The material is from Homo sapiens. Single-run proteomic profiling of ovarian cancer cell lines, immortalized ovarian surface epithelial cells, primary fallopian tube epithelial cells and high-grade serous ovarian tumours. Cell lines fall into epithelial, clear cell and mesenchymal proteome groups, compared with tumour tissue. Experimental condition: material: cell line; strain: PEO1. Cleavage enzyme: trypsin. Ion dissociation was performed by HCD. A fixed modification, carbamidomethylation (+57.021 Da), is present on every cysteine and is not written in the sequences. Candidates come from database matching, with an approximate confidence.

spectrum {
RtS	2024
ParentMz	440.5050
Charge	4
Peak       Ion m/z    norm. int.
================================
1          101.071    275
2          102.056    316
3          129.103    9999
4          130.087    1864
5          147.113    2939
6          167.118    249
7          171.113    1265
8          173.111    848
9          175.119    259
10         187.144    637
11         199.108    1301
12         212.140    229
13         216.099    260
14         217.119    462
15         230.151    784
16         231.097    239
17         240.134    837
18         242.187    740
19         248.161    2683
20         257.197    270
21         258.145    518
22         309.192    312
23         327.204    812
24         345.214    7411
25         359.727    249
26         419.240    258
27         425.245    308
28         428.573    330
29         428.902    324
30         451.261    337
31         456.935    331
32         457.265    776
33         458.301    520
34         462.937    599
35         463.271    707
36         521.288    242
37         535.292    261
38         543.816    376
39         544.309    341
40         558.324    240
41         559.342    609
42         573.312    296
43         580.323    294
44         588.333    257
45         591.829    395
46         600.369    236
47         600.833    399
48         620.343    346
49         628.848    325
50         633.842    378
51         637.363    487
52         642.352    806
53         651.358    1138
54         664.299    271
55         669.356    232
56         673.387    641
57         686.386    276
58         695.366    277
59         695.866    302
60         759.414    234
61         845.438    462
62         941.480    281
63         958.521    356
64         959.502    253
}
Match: LKKTETQEKNTLPTK (prob. 0.99)
PTMs: none
Formula: C76H135N21O26
Calculated mass: 1757.9887 Da
Error: +1.2 ppm
Intensity explained: 78%
Backbone bonds with an ion: 10 of 14
Precursor neutral mass: 1757.991 Da
Order not shown by the fragments: L1-K2, T4-E5, T6-E8
Peaks accounted for: 147.113 -> y_1, 248.161 -> y_2, 345.214 -> y_3, 173.111 -> y_3²⁺, 458.301 -> y_4, 559.342 -> y_5, 673.387 -> y_6, 580.323 -> y_10²⁺, 695.366 -> y_12²⁺, 759.414 -> y_13²⁺, 242.187 -> b_2, 600.369 -> b_5, 958.521 -> b_8, 543.816 -> b_9²⁺, 600.833 -> b_10²⁺, 651.358 -> b_11²⁺, 129.103 -> y_1-H2O, 130.087 -> y_1-NH3, 230.151 -> y_2-H2O, 327.204 -> y_3-H2O, 521.288 -> y_9-NH3²⁺, 591.829 -> b_10-H2O²⁺, 642.352 -> b_11-H2O²⁺, 171.113 -> internal-PT-CO, 199.108 -> internal-PT, 216.099 -> internal-NT, 231.097 -> internal-TE, 240.134 -> internal-EK-H2O, 257.197 -> internal-KK, 258.145 -> internal-EK, 101.071 -> Imm-Q, 102.056 -> Imm-E, 695.866 -> y_12²⁺ isotope